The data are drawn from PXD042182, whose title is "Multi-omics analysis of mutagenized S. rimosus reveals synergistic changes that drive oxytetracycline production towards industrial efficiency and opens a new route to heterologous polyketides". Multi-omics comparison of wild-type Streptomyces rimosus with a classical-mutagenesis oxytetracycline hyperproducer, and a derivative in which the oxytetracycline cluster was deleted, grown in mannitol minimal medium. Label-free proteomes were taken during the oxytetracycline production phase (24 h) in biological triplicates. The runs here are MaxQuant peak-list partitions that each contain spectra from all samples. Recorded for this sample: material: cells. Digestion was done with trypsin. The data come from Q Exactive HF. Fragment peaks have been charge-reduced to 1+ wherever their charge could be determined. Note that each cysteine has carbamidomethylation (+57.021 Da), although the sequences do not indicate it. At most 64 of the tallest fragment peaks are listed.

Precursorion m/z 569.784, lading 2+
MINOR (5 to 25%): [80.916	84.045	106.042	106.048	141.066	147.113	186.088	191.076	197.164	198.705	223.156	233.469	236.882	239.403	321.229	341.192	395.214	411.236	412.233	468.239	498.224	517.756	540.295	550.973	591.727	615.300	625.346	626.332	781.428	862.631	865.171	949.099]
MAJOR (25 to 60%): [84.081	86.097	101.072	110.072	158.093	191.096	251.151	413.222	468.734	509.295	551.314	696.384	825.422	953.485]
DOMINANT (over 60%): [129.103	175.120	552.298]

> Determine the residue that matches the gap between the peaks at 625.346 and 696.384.
The spacing comes out at 71.038. That corresponds to alanine (A), residue mass 71.037.

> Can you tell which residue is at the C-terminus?
Arginine [R].

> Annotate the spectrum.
{"y1": 175.12, "y5": 625.35, "y6": 696.38, "y7": 825.42, "y7++": 413.22, "y8": 953.49, "b2": 186.09, "y8-H2O++": 468.24, "y8-NH3++": 468.73, "a2": 158.09, "imm E-H2O": 84.05, "imm L/I": 86.10, "imm Q": 101.07, "imm H": 110.07}

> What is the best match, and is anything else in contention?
{"NAQEAHEAIR": "99%"}

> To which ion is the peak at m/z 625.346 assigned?
The peak at m/z 625.346 is the ion y5, which here means the last 5 residues (HEAIR), charge 1+.

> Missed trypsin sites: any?
Missed sites: 0.

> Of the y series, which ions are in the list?
y1, y5, y6, y7 and y8.

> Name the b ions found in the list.
b2.